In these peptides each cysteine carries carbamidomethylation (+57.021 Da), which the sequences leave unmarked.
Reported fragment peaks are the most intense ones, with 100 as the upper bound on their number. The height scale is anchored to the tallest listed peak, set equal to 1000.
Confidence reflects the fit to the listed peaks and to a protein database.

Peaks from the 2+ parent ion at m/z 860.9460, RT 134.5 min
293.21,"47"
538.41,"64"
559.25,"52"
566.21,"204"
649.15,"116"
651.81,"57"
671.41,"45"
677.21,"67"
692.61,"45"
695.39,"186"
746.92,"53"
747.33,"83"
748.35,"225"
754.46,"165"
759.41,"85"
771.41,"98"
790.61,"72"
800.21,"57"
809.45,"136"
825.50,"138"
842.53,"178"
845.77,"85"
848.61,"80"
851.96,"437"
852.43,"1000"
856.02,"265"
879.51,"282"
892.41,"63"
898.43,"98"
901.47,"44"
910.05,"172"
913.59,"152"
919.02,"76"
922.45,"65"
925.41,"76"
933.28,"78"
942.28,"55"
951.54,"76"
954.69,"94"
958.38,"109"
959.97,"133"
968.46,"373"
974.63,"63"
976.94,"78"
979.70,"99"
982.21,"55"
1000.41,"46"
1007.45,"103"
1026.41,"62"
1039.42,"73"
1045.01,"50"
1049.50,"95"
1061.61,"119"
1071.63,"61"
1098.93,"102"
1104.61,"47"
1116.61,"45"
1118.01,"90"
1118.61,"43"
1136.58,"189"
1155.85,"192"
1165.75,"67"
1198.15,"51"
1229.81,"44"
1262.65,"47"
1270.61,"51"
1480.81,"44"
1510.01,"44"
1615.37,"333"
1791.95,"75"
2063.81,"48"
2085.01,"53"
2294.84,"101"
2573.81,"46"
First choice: QLLETSGLALEDFER
Match confidence: 99%
Modified residues: none | Error: +5.5 ppm | Cleavages seen: 7 of 14 | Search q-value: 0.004 | Measured neutral mass: 1719.877 Da
Explained peaks: 566.21 -> y4 | 695.39 -> y5 | 879.51 -> y7 | 1049.50 -> y9 | 1136.58 -> y10 | 842.53 -> b8 | 913.59 -> b9 | 1155.85 -> b11 | 1270.61 -> b12 | 974.63 -> y8-H2O | 1118.61 -> y10-H2O | 825.50 -> b8-NH3 | 852.43 -> precursor-H2O²⁺

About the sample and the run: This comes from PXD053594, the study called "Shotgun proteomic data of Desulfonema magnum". In terms of species, the sample is from Desulfonema magnum str. Montpellier. Proteolytic enzyme: trypsin. Spectrometer: Bruker Daltonics amaZon series. MS2 resolution: low (0.5 m/z tolerance).